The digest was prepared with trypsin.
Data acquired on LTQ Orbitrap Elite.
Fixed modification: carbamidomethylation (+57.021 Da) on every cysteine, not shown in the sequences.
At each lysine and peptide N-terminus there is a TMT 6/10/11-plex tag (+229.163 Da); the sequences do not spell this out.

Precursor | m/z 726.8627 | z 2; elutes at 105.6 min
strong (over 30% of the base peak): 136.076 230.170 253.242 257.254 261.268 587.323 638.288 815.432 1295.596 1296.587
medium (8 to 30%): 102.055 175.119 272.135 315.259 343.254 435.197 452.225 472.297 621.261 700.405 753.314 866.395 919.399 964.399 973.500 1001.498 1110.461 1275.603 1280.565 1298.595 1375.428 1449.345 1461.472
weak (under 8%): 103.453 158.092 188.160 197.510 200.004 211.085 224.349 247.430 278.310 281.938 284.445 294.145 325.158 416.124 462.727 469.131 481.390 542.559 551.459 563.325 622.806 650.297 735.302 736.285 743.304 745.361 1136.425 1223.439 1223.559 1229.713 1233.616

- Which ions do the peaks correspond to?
  175.119  y(1)
452.225  y(3)
638.288  y(5)
753.314  y(6)
866.395  y(7)
1110.461  y(9)
343.254  b(1)
472.297  b(2)
587.323  b(3)
700.405  b(4)
815.432  b(5)
1001.498  b(7)
158.092  y(1)-NH3
272.135  y(2)-NH3
435.197  y(3)-NH3
621.261  y(5)-NH3
735.302  y(6)-H2O
736.285  y(6)-NH3
964.399  y(8)-NH3
315.259  a(1)
973.500  a(7)
102.055  E immonium
136.076  Y immonium
230.170  intact tag

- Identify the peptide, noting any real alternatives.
  1) LEDLN[Deamidated]GEYNR: near certain, 99%